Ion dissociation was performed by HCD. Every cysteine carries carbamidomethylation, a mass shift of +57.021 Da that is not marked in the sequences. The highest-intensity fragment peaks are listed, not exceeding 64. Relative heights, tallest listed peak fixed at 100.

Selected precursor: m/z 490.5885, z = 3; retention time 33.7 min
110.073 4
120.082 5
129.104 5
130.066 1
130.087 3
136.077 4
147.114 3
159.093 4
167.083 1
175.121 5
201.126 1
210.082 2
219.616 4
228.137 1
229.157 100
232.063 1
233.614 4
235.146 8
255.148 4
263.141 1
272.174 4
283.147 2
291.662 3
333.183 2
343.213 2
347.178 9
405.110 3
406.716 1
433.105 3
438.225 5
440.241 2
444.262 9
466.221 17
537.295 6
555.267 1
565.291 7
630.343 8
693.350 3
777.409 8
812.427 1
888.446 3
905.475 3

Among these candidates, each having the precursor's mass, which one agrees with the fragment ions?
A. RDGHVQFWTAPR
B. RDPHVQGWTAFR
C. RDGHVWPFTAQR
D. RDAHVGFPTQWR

(A)
Looking at matched b and y ions, we get 13 for A, 1 for B, 6 for C and 2 for D.

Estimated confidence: very high, 99%
Ion assignments: 175.121 y1, 272.174 y2, 343.213 y3, 444.262 y4, 630.343 y5, 777.409 y6, 905.475 y7, 466.221 b4, 233.614 b4²⁺, 565.291 b5, 283.147 b5²⁺, 693.350 b6, 347.178 b6²⁺, 255.148 y2-NH3, 888.446 y7-NH3, 438.225 a4, 537.295 a5, 110.073 imm H, 120.082 imm F, 159.093 imm W